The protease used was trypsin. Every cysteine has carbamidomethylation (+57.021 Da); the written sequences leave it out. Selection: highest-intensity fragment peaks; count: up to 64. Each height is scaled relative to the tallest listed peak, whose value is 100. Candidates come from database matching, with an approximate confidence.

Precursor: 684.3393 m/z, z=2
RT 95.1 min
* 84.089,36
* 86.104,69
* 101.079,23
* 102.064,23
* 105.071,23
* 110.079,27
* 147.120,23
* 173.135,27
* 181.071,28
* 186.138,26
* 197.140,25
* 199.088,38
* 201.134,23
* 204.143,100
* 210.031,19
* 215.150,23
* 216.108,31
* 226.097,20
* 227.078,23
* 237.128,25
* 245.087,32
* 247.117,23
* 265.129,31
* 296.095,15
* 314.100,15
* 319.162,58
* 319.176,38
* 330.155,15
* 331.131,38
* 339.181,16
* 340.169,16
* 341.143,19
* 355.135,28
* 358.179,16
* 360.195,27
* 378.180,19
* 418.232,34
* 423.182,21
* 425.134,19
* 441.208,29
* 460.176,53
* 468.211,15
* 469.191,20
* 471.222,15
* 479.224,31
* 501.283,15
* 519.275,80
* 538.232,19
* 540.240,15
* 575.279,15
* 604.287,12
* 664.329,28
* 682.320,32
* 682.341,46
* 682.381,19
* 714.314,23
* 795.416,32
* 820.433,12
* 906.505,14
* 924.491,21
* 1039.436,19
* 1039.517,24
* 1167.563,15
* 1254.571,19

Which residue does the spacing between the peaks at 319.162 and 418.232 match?
With a residue mass of 99.068, valine (V) matches the gap of 99.070.

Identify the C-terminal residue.
K, that is, lysine.

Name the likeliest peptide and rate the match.
ISQDEIYTVDGK
Conf.: secure

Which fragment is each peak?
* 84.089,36 n/a
* 86.104,69 n/a
* 101.079,23 n/a
* 102.064,23 n/a
* 105.071,23 n/a
* 110.079,27 n/a
* 147.120,23 n/a
* 173.135,27 n/a
* 181.071,28 n/a
* 186.138,26 n/a
* 197.140,25 n/a
* 199.088,38 n/a
* 201.134,23 n/a
* 204.143,100 n/a
* 210.031,19 n/a
* 215.150,23 n/a
* 216.108,31 n/a
* 226.097,20 n/a
* 227.078,23 n/a
* 237.128,25 n/a
* 245.087,32 n/a
* 247.117,23 n/a
* 265.129,31 n/a
* 296.095,15 n/a
* 314.100,15 n/a
* 319.162,58 y3
* 319.176,38 n/a
* 330.155,15 n/a
* 331.131,38 n/a
* 339.181,16 n/a
* 340.169,16 n/a
* 341.143,19 n/a
* 355.135,28 n/a
* 358.179,16 n/a
* 360.195,27 n/a
* 378.180,19 n/a
* 418.232,34 y4
* 423.182,21 n/a
* 425.134,19 n/a
* 441.208,29 n/a
* 460.176,53 n/a
* 468.211,15 n/a
* 469.191,20 n/a
* 471.222,15 n/a
* 479.224,31 n/a
* 501.283,15 n/a
* 519.275,80 y5
* 538.232,19 n/a
* 540.240,15 n/a
* 575.279,15 y10-H2O++
* 604.287,12 n/a
* 664.329,28 y6-H2O
* 682.320,32 n/a
* 682.341,46 y6
* 682.381,19 n/a
* 714.314,23 n/a
* 795.416,32 y7
* 820.433,12 n/a
* 906.505,14 n/a
* 924.491,21 n/a
* 1039.436,19 n/a
* 1039.517,24 n/a
* 1167.563,15 y10
* 1254.571,19 y11

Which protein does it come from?
Sensor histidine kinase CheAY (cheAY, O25153, Helicobacter pylori), residues 545 to 556.

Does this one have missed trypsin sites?
The peptide contains none.